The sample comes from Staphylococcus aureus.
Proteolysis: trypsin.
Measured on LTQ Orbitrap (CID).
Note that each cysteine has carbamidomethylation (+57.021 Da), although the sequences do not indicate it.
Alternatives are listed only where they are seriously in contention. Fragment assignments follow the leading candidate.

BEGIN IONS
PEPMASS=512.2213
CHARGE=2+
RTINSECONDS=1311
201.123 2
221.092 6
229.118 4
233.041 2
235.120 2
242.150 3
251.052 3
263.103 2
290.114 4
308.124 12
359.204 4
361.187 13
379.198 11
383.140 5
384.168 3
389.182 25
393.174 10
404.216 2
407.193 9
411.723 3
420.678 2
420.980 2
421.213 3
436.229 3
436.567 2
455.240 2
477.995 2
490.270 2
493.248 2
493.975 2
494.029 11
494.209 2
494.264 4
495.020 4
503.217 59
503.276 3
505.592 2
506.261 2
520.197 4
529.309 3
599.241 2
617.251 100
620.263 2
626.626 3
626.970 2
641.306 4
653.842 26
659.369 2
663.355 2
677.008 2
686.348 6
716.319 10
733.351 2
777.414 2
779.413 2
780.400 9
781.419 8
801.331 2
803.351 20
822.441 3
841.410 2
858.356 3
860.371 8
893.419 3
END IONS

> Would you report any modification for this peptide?
No, nothing to report.

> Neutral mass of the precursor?
The neutral mass is 1022.428 Da, from (m/z − 1.00728) × 2.

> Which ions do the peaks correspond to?
b2 221.092
internal PH 235.120
b3-H2O 290.114
b3 308.124
a4 379.198
y3 383.140
b4-H2O 389.182
y7-H2O^2+ 393.174
b4 407.193
b8-H2O^2+ 420.678
precursor-H2O^2+ 503.217
y4 520.197
y5 617.251
b6 641.306
y6 716.319
b7 801.331
y7 803.351
b8 858.356
y8 860.371

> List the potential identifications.
YGSVPHCGF (confident, 99%)

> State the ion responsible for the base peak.
m/z 617.251 is assigned as y5, that is, the last 5 residues (PHCGF), charge 1+.

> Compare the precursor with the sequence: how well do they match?
The m/z should be 512.2213 in theory, so the error is 0.0 ppm.